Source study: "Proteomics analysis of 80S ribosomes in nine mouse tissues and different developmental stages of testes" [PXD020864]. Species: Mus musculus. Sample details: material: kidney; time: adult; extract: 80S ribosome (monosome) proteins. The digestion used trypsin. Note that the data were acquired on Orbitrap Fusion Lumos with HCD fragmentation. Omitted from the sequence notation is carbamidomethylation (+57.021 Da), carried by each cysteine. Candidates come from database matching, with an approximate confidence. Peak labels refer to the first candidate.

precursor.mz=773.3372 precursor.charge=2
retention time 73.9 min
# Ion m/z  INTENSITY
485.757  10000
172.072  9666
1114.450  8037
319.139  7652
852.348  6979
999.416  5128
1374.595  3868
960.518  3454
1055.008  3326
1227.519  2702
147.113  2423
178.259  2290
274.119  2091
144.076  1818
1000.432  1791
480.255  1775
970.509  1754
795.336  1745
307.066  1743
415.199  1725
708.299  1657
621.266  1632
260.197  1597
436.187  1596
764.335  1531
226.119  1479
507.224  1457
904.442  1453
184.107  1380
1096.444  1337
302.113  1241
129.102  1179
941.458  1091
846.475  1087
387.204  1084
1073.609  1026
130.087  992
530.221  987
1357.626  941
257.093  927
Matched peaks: b1 172.07 | y10 1114.45 | b2 319.14 | y8 852.35 | y9 999.42 | y12 1374.60 | y11 1227.52 | y1 147.11 | a1 144.08 | y7 795.34 | b3-NH3 415.20 | y6 708.30 | y5 621.27 | y3 436.19 | precursor-H2O^2 764.34 | y4 507.22 | y10-H2O 1096.44 | b2-NH3 302.11 | y1-H2O 129.10 | y1-NH3 130.09 | b4-NH3 530.22
Ranked matches:
1) (carb)-QFLDFGSSNACEK - 55%
2) anything else - 45%